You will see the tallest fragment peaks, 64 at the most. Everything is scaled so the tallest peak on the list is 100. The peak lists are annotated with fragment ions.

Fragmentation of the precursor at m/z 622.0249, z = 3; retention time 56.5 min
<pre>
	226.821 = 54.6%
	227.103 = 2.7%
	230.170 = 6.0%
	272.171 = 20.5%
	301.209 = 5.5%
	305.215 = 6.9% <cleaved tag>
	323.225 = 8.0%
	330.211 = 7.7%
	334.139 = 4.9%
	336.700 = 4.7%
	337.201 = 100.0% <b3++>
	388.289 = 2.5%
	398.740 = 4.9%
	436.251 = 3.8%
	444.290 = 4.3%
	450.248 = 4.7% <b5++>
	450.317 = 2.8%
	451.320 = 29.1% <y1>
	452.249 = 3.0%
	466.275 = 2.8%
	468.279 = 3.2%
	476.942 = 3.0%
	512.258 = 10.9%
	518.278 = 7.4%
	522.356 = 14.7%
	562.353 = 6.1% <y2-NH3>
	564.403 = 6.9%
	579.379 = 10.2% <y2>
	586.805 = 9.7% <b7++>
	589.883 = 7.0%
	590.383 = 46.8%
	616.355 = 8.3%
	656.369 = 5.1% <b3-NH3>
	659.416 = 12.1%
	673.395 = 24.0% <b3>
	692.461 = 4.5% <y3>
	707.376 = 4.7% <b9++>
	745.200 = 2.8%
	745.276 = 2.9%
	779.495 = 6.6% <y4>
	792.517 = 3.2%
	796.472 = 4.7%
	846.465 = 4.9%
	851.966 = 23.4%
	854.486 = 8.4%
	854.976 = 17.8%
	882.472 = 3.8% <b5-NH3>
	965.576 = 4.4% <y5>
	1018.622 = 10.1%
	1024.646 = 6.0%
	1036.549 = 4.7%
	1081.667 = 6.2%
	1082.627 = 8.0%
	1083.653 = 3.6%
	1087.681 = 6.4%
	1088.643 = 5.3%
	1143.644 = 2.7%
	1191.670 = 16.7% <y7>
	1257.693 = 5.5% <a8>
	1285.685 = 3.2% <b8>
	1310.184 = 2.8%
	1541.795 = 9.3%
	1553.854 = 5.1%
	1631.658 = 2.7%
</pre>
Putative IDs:
1. (tmtpro)-RPDPEWSIQK(tmtpro) [very high, 99%]
PTMs: a TMTpro tag on the N-terminus and a TMTpro tag on K10 | Elemental formula: C72[13C]14H136N18[15N]4O23 | Calculated monoisotopic mass: 1863.0500 Da | Explained intensity: 38% | Backbone bonds with an ion: 6 of 9 | Protein's organism: Bdellovibrio bacteriovorus

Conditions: Taxonomy: Bdellovibrio bacteriovorus HD100. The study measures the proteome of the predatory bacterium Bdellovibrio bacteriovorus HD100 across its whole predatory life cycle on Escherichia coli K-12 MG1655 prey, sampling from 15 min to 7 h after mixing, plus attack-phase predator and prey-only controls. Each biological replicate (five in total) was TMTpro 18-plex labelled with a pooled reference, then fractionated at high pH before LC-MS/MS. Sample details: strain: HD100 and K-12 MG1655; material: cell pellet; genotype: wild type; medium: Ca/HEPES buffer. Cleavage enzyme: trypsin. Instrument: Orbitrap Fusion Lumos.